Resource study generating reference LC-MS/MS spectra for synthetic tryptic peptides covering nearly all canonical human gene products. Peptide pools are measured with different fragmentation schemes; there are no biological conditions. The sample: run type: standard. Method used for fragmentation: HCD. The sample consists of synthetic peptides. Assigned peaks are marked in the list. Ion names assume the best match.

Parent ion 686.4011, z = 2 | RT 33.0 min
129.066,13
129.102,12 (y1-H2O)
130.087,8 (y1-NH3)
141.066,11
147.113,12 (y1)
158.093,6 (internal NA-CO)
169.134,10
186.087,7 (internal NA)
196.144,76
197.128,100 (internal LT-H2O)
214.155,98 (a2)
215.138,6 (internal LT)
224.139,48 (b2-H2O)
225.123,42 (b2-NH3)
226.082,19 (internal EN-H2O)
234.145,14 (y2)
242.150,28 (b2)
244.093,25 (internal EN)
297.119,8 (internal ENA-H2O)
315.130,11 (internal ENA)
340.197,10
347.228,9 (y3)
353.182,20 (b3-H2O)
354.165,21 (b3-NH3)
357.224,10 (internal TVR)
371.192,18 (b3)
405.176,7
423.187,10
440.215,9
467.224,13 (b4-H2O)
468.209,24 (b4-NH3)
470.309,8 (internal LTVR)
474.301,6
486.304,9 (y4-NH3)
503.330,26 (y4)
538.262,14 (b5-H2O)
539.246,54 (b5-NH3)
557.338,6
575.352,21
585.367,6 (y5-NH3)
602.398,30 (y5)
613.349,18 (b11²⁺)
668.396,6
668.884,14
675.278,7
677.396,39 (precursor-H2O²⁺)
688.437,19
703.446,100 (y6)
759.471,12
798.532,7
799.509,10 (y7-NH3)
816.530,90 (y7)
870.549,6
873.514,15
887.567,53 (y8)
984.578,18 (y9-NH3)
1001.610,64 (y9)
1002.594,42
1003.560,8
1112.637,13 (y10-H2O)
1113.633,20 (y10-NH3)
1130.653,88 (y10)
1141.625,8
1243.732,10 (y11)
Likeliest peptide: QLENALTVRLSK
Confidence in the match: 0.99
Calculated mass: 1370.7882 Da; Error: -0.4 ppm; Explained intensity: 79%; Backbone bonds with an ion: 11 of 11; Observed mass: 1370.788 Da; Stretches of unproven order: none